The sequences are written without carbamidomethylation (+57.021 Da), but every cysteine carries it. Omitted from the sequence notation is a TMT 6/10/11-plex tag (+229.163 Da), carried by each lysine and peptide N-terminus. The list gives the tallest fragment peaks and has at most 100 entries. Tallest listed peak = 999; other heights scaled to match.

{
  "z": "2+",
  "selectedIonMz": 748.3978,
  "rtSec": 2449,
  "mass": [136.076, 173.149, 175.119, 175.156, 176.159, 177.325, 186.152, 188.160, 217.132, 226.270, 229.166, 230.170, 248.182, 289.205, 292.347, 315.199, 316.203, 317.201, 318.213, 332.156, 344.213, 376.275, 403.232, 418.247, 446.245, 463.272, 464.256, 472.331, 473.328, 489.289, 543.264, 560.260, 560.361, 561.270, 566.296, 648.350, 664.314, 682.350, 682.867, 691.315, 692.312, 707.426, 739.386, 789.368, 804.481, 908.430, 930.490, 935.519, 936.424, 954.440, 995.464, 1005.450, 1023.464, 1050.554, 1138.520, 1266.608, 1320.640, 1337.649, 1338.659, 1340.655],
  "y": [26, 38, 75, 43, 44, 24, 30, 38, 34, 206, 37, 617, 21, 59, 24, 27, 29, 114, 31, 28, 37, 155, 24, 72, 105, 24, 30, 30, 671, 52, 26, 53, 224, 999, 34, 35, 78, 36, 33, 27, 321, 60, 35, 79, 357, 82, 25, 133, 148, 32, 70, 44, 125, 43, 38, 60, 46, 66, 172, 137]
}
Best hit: SEDMPFSPK
Match confidence: 99%
Mods: only the fixed ones
Calculated mass: 1494.7794 Da
Error: +1.1 ppm
Matched intensity: 71%
Bonds covered: 8 of 8
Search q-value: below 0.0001
Protein match: TP53-binding protein 1 (TP53BP1, Q12888)
Location: 259-267
Protein's organism: Homo sapiens
Order not shown by the fragments: none
Fragment ions:
- 376.275: y_1
- 473.328: y_2
- 560.361: y_3
- 707.426: y_4
- 804.481: y_5
- 935.519: y_6
- 1050.554: y_7
- 317.201: b_1
- 446.245: b_2
- 561.270: b_3
- 692.312: b_4
- 789.368: b_5
- 936.424: b_6
- 1023.464: b_7
- 543.264: b_3-H2O
- 1005.450: b_7-H2O
- 289.205: a_1
- 418.247: a_2
- 664.314: a_4
- 995.464: a_7
- 739.386: p-H2O++
- 230.170: tag ion

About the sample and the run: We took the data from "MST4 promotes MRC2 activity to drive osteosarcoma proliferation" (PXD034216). Sample species: Homo sapiens. Recorded for this sample: strain: SaOS-2; material: osteosarcoma cells; tmt mix: MST4 overexpression and empty vector control, three replicates each. Peptides were produced with trypsin as the protease. The instrument was Orbitrap Fusion, and the fragmentation method was HCD.